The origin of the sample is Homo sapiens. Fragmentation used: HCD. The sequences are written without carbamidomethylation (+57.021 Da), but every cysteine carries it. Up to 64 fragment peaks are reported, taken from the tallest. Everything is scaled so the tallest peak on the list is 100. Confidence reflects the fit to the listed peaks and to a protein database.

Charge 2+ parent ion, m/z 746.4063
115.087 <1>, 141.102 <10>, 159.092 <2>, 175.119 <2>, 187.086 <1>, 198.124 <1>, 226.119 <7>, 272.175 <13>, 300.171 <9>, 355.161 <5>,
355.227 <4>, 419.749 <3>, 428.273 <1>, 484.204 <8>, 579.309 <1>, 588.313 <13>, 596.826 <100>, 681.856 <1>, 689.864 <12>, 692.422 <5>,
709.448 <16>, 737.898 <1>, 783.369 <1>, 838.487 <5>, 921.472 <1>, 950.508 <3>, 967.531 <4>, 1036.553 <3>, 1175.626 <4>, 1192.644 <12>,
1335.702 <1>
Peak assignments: 159.092 imm. W | 175.119 y1 | 198.124 PQ-CO internal | 226.119 PQ internal | 272.175 y2 | 300.171 b2 | 355.161 PQE internal | 355.227 y6++ | 419.749 y7++ | 428.273 y3 | 484.204 PQEE internal | 588.313 y10-NH3++ | 596.826 y10++ | 689.864 y11++ | 692.422 y6-NH3 | 709.448 y6 | 737.898 prec-NH3++ | 783.369 b6 | 838.487 y7 | 950.508 y8-NH3 | 967.531 y8 | 1175.626 y10-NH3 | 1192.644 y10
Candidate: IWPQEEPAIRPR
Estimated confidence: secure
Chemical formula: C68H106N20O18
Theoretical neutral mass: 1490.7994 Da
Explained intensity: 92%